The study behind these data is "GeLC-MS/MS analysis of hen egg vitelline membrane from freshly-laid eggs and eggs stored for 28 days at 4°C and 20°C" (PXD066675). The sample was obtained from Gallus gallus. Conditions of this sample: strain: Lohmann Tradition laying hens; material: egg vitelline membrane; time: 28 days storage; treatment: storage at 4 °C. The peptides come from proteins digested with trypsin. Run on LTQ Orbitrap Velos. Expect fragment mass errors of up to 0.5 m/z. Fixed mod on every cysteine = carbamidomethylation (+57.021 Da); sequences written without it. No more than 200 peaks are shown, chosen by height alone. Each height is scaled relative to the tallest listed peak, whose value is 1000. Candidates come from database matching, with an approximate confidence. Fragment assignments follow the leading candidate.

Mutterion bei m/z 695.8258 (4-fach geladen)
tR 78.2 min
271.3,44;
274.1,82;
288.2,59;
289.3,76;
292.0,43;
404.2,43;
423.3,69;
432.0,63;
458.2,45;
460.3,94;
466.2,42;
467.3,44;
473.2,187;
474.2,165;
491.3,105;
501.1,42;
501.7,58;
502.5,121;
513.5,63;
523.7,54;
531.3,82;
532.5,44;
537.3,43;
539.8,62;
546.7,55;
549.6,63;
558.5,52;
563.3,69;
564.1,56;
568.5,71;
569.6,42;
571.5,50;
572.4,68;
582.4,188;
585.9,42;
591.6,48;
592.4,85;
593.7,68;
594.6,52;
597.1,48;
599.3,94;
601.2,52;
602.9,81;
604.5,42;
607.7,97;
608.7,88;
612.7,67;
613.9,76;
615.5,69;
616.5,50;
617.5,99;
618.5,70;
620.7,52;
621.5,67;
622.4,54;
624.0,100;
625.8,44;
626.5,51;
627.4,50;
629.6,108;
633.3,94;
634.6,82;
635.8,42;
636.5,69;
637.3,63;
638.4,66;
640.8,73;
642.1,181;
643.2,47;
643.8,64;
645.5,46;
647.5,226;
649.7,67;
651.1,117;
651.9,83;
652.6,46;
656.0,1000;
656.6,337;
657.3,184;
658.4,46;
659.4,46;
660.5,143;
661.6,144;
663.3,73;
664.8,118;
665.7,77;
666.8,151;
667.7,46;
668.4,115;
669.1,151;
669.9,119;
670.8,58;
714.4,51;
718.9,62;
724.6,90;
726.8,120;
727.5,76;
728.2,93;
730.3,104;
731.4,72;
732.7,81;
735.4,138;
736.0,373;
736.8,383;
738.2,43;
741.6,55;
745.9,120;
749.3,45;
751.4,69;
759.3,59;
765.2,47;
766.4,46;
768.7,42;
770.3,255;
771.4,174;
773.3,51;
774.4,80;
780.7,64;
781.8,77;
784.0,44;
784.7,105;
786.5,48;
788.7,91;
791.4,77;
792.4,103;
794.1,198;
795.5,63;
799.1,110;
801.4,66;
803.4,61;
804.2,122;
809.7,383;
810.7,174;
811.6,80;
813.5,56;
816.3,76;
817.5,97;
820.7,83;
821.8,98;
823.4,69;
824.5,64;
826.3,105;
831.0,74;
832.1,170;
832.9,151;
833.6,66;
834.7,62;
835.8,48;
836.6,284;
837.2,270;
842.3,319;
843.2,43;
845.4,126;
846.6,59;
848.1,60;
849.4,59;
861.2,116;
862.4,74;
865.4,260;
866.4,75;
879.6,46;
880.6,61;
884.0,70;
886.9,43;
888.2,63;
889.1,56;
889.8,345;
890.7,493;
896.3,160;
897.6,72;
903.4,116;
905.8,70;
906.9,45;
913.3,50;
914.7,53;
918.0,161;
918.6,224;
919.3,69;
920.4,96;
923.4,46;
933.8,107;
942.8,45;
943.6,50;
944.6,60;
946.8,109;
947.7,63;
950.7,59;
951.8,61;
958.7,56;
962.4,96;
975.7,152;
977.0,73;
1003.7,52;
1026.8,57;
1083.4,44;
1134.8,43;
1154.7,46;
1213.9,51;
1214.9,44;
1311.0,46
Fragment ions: 274.1 = b2, 473.2 = b4, 502.5 = y5 or b9^2, 582.4 = b10^2, 607.7 = y12^2, 617.5 = y6, 656.0 = y13^2 or b11^2, 730.3 = b6, 736.0 = y14^2 or b12^2, 784.7 = b13^2, 809.7 = y15^2, 845.4 = y8, 889.8 = y16^2 or y24^3, 918.0 = y17^2, 975.7 = y18^2
Sequence: ICKAPCTDGCFCPPGTILDDLGGKK
Confidence in the match: 99%
PTMs: only the fixed ones
Backbone bonds with an ion: 9 of 24
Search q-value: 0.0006
Neutral mass: 2779.274 Da